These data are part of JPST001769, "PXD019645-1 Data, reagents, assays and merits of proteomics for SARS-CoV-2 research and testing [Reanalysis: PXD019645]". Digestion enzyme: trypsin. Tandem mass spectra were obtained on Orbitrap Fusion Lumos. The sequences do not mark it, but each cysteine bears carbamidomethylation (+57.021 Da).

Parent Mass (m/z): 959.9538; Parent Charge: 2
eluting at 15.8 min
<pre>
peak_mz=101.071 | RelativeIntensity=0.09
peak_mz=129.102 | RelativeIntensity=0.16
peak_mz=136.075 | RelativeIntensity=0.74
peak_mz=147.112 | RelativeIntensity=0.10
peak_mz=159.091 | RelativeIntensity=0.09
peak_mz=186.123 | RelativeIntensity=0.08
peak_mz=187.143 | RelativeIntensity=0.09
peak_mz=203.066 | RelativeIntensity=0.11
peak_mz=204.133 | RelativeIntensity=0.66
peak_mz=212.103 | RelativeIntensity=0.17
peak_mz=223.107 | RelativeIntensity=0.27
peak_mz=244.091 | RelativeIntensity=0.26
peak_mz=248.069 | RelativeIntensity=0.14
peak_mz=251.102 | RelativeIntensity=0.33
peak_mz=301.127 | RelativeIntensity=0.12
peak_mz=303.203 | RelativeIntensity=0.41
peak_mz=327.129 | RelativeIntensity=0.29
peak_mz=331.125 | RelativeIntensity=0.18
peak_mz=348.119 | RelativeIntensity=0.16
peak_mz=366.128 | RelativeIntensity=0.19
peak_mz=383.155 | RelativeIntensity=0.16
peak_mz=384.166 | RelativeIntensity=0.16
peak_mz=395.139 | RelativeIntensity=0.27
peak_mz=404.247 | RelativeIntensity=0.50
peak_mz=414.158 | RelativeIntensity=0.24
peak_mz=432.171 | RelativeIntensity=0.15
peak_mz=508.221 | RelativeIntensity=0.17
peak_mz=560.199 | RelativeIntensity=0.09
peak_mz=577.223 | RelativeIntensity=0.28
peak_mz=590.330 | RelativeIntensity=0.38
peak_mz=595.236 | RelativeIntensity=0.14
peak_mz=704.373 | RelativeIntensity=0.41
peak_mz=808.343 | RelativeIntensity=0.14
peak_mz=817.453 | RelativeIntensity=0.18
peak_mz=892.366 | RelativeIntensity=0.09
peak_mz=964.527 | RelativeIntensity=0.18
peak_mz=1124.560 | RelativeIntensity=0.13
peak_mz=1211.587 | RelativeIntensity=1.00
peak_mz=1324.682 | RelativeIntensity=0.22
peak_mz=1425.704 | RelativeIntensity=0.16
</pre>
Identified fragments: y1 +K (147.112) | y2 +G (204.133) | y3 +V (303.203) | y4 +T (404.247) | y5 +W (590.330) | y6 +N (704.373) | y7 +L (817.453) | y8 +F (964.527) | y9 +C (1124.560) | y10 +S (1211.587) | y11 +I (1324.682) | y12 +T (1425.704) | b2 +YS (251.102) | b3 +D (366.128) | b5 +QT (595.236) | y1-H2O (129.102) | y2-H2O (186.123) | b3-H2O (348.119) | b5-H2O (577.223) | a2 (223.107) | internal SD (203.066) | internal DQ (244.091) | internal SC (248.069) | internal NW (301.127) | internal SDQ (331.125) | internal SCF (395.139) | internal SDQT (432.171) | internal ISCF (508.221) | immonium Q (101.071) | immonium Y (136.075) | immonium W (159.091)
Proposed peptides: {"YSDQTISCFLNWTVGK": 0.99}
Molecular formula: C86H127N21O27S
Bonds covered: 14 of 15
Observed mass: 1917.893 Da
Residues the ladder does not order: Y1-S2